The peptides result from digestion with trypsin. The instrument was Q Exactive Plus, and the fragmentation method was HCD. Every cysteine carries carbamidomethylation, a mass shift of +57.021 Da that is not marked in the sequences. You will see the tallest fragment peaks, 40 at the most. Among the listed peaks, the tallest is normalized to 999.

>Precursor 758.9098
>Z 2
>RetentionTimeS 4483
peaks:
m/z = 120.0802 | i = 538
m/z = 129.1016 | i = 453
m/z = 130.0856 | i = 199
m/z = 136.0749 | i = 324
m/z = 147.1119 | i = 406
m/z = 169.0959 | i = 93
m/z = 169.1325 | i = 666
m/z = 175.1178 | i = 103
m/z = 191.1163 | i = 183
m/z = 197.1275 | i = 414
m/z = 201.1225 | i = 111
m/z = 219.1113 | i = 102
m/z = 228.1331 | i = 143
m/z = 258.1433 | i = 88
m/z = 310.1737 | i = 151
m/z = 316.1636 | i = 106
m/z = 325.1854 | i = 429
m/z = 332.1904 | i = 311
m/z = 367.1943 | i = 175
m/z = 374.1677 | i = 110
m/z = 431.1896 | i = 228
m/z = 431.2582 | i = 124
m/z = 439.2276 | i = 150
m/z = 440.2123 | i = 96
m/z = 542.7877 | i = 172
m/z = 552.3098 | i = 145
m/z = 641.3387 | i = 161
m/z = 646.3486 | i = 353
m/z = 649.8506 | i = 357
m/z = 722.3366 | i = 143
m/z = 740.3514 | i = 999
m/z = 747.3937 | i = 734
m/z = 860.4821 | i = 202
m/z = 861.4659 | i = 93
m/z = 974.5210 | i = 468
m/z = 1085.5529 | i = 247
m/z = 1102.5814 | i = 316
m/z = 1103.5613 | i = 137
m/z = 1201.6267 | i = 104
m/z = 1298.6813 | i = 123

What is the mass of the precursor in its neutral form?
1515.805 Da, i.e. (m/z − 1.00728) × 2.

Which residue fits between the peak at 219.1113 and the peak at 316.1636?
The gap amounts to 97.0523; the matching residue is proline (P) at residue mass 97.0528.

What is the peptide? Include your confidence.
FAPVQNLTGSAVGQK - 99%

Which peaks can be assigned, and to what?
747.3937 y8; 169.1325 internal PV-CO; 120.0802 imm. F; 974.5210 y10; 129.1016 y1-H2O; 325.1854 internal PVQ; 197.1275 internal PV; 147.1119 y1; 649.8506 y13²⁺; 646.3486 y7; 1102.5814 y11; 332.1904 y3; 1085.5529 y11-NH3; 860.4821 y9; 130.0856 y1-NH3; 191.1163 a2; 542.7877 y11-H2O²⁺; 641.3387 y13-NH3²⁺; 439.2276 internal PVQN; 552.3098 internal PVQNL; 228.1331 internal VQ; 431.2582 y4; 316.1636 b3; 219.1113 b2; 169.0959 internal AP; 258.1433 y2-NH3

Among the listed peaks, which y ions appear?
y1, y3, y4, y7, y8, y9, y10, y11 and y13.